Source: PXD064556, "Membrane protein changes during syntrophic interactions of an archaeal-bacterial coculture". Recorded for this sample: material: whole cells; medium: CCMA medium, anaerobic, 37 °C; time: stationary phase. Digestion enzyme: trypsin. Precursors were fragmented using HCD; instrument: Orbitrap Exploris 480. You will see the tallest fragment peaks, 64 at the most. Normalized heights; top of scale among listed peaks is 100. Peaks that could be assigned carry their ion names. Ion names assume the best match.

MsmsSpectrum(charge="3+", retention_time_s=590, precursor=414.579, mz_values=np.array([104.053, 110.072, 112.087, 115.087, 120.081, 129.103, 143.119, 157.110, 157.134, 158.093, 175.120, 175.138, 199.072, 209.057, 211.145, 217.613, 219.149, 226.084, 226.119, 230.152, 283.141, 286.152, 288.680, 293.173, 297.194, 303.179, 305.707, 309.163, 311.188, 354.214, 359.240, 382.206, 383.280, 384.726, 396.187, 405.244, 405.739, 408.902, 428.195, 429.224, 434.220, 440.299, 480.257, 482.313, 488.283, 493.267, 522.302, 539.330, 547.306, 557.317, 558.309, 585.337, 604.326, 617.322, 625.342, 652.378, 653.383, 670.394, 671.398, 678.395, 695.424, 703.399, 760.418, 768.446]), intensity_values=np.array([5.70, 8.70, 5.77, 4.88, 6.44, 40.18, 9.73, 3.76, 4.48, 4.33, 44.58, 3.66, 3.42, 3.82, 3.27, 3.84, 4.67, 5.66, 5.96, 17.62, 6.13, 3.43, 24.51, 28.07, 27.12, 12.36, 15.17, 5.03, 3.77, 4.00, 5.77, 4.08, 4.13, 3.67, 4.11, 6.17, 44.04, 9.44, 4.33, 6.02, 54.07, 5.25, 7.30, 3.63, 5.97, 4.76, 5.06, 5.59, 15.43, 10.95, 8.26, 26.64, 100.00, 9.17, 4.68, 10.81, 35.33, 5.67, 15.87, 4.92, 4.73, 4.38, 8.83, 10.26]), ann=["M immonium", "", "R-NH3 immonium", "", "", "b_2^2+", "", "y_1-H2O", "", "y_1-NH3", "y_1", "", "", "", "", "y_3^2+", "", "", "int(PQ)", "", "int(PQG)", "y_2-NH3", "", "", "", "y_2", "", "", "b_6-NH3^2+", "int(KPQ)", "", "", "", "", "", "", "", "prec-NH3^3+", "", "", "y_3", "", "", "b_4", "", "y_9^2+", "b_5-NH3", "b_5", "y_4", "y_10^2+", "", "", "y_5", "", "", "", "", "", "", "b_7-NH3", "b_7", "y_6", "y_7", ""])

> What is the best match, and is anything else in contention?
1. KKPQGVGLMQR | almost certain, 99%

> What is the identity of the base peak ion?
m/z 604.326 represents y_5, namely the last 5 residues (GLMQR), charge 1+.

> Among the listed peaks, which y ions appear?
y1, y2, y3, y4, y5, y6, y7, y9 and y10.

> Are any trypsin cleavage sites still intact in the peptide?
1 in total, after K1.

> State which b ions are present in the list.
b2, b4, b5 and b7.